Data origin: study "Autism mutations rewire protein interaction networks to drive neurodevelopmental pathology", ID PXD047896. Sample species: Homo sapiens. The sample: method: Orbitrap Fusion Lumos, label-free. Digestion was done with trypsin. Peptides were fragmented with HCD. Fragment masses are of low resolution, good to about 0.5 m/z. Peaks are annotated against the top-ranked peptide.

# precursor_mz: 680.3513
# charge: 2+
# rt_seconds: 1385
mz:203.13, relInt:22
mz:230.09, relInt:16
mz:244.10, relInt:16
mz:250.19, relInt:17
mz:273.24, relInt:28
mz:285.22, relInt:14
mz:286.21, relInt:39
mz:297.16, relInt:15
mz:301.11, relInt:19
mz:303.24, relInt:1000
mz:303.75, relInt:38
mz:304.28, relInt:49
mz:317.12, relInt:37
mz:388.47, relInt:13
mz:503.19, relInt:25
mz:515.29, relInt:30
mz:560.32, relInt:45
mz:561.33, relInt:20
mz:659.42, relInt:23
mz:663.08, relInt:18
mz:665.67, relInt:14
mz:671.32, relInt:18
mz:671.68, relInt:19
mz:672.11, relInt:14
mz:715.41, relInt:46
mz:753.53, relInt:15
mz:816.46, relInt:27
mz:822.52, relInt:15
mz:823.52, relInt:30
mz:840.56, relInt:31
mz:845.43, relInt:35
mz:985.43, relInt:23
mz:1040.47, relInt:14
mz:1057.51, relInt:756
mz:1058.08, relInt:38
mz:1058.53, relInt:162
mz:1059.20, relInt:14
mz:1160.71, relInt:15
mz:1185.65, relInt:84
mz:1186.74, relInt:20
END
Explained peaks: 303.24 -> y(2) | 1057.51 -> b(9) | 1185.65 -> b(10) | 286.21 -> y(2)-NH3 | 317.12 -> b(3) | 845.43 -> b(7) | 840.56 -> y(7)-NH3 | 515.29 -> y(4) | 503.19 -> b(4) | 203.13 -> b(2) | 1186.74 -> b(10) iso1
Interpretation: AMNWSVRPDKR, high, 99%
PTMs: none | Formula: C58H94N20O16S | Theoretical neutral mass: 1358.6877 Da | Precursor error: +0.2 ppm | Backbone bonds with an ion: 6 of 10 | Protein match: DDB1- and CUL4-associated factor 7 (DCAF7, P61962) | Termini: one end was not made by the enzyme